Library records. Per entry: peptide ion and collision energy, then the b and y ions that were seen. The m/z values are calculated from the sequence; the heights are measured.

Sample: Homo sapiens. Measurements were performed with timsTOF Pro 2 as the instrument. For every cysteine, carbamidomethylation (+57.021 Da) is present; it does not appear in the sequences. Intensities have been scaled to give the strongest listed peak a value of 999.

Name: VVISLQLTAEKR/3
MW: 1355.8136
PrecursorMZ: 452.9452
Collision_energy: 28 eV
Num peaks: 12
423.246 955 y7(2+)
432.257 742 y3
479.788 999 y8(2+)
503.294 470 y4
523.304 583 y9(2+)
579.846 831 y10(2+)
604.341 450 y5
629.380 722 y11(2+)
717.425 608 y6
845.484 529 y7
958.568 574 y8
1045.600 252 y9

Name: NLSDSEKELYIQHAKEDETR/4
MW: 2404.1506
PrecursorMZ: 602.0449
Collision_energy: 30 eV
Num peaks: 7
276.167 479 y2
493.239 999 y8(2+)
695.341 784 y11(2+)
777.374 580 y6
816.405 993 y13(2+)
848.411 329 y7
985.470 604 y8

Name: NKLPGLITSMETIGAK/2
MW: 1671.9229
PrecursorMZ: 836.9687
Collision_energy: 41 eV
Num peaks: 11
243.145 563 b2
356.229 657 b3
623.388 596 b6
736.472 413 b7
749.386 694 y7
836.418 446 y8
937.466 319 y9
1317.708 999 y13
1430.792 520 y14
1455.788 666 b14
1558.887 42 y15

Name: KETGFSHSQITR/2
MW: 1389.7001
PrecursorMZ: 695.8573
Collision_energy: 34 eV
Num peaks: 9
517.309 410 y4
604.341 999 y5
650.314 571 b6
741.400 392 y6
828.432 571 y7
1032.522 672 y9
1133.570 291 y10
1216.596 701 b11
1262.612 440 y11

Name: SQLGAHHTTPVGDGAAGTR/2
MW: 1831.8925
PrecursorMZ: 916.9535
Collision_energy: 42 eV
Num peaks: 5
532.284 999 y6
704.332 779 y8
933.454 567 b9
1001.501 576 y11
1658.788 186 b18

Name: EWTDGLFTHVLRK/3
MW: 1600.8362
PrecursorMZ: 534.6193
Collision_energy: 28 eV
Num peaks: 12
316.129 584 b2
377.240 509 y6(2+)
416.298 464 y3
450.774 863 y7(2+)
515.366 471 y4
535.827 482 y9(2+)
593.341 656 y10(2+)
643.864 999 y11(2+)
652.425 298 y5
753.473 445 y6
900.541 271 y7
1013.625 524 y8

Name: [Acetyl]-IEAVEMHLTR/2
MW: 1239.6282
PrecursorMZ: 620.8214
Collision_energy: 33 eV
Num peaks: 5
285.145 889 b2
786.393 300 y6
956.498 999 y8
965.476 484 b8
1085.541 729 y9

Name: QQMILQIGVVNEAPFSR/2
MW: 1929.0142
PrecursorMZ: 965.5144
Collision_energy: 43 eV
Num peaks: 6
855.476 294 b7
1075.553 810 y10
1110.634 725 b10
1188.637 666 y11
1316.696 777 y12
1429.780 999 y13